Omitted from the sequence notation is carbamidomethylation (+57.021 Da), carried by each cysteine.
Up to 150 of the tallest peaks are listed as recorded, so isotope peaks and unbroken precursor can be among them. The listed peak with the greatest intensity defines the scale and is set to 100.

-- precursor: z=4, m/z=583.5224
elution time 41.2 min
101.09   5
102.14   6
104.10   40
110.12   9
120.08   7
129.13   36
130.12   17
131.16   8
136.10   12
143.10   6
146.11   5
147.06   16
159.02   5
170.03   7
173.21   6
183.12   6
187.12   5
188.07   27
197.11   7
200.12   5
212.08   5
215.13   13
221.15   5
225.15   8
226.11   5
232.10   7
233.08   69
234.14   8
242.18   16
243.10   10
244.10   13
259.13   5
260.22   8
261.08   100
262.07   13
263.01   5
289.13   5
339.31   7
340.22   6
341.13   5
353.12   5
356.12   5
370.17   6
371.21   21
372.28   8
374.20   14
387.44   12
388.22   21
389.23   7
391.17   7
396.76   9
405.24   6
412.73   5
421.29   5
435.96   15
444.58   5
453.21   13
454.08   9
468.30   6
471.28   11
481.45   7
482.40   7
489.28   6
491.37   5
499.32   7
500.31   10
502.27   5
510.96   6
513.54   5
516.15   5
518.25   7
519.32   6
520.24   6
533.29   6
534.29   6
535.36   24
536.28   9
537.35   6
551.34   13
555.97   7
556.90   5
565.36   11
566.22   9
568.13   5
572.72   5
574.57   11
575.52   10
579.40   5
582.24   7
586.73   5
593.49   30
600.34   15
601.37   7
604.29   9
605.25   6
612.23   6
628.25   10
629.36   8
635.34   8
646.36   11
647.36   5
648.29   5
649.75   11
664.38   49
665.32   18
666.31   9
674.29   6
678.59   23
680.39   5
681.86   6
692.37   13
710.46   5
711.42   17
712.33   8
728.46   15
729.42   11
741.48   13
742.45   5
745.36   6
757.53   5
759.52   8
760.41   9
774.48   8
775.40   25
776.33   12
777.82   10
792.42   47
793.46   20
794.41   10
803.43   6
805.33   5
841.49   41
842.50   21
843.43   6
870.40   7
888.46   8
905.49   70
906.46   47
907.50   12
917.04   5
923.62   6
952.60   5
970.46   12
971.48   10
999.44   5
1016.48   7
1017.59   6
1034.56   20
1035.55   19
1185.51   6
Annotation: 101.09 a(1) | 110.12 imm. H | 136.10 imm. Y | 215.13 y(2)-17 | 232.10 y(2) | 261.08 a(2) | 289.13 b(2) | 371.21 y(6)(2+) | 435.96 y(7)(2+) | 471.28 y(4)-18 or a(4) | 489.28 y(4) | 499.32 b(4) | 500.31 y(8)(2+) | 593.49 y(10)(2+) | 604.29 y(5) | 678.59 y(12)(2+) | 741.48 y(6) | 742.45 y(6)+i | 870.40 y(7) | 999.44 y(8) | 1185.51 y(10)
ID: QCPLKVSYGIGEEEHDQEGR, probability 99%
Calculated mass: 2330.0597 Da; Precursor mass error: +0.3 ppm; Bond coverage: 10 of 19; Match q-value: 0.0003; Observed mass: 2330.060 Da; Order taken from the database: Q1-C2, P3-L4, K5-Y8, G9-I10, G11-E12, Q17-E18, G19-R20

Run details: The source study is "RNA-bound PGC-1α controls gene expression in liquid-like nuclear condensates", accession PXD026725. The sample analysed here came from Mus musculus. The study asks how the C-terminal domain of the transcriptional coactivator PGC-1α binds RNA and assembles protein complexes in muscle cells. Recombinant His-tagged PGC-1α CTD was used to pull down interacting proteins from C2C12 myotube nuclear extracts, with or without RNase treatment, against no-bait controls; TMT proteomics was also performed. The proteins were cleaved with trypsin. Low-resolution MS/MS; allow 0.5 m/z on fragment masses.